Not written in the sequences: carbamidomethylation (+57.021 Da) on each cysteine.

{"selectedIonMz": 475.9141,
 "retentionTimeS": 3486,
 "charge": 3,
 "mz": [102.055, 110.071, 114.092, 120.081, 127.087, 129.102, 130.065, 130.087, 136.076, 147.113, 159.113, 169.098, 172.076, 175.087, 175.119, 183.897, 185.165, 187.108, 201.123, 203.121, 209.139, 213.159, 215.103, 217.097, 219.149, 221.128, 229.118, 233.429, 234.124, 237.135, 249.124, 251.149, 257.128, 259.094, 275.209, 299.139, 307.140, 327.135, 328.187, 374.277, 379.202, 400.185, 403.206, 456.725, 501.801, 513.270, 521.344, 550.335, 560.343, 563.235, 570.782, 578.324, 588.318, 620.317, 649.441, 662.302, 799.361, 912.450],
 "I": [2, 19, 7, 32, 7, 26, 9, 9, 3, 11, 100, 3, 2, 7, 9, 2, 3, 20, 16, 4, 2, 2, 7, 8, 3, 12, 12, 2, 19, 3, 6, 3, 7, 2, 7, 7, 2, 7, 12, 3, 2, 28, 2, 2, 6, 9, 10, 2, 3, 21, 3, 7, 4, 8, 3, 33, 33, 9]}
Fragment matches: {"y1 +R": 175.12, "y4 +NGG": 403.21, "y5 +C": 563.24, "y6 +V": 662.30, "y7 +H": 799.36, "y7++": 400.19, "y8 +L": 912.45, "y8++": 456.73, "y9++ +L": 513.27, "y10++ +D": 570.78, "y11++ +V": 620.32, "b2 +SV": 187.11, "b2-H2O": 169.10, "a2": 159.11, "int(DL-CO)": 201.12, "int(HV-CO)": 209.14, "int(VD)": 215.10, "int(DL)": 229.12, "int(HV)": 237.14, "int(LH)": 251.15, "int(VDL)": 328.19, "H immonium": 110.07}
Best match: SVVDLLHVCNGGR (prob. 0.99)
Modified residues: only the fixed ones
Monoisotopic mass: 1424.7194 Da
Precursor error: +0.7 ppm
Source protein: Vitelline membrane outer layer protein 1 homolog (DPMN_085847, A0A9D3YDF4)
Location: 29-41
Precursor neutral mass: 1424.720 Da

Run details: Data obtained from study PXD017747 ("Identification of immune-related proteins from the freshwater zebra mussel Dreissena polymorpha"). Species: Dreissena polymorpha. Proteolysis: trypsin. The measurements were made on Q Exactive HF.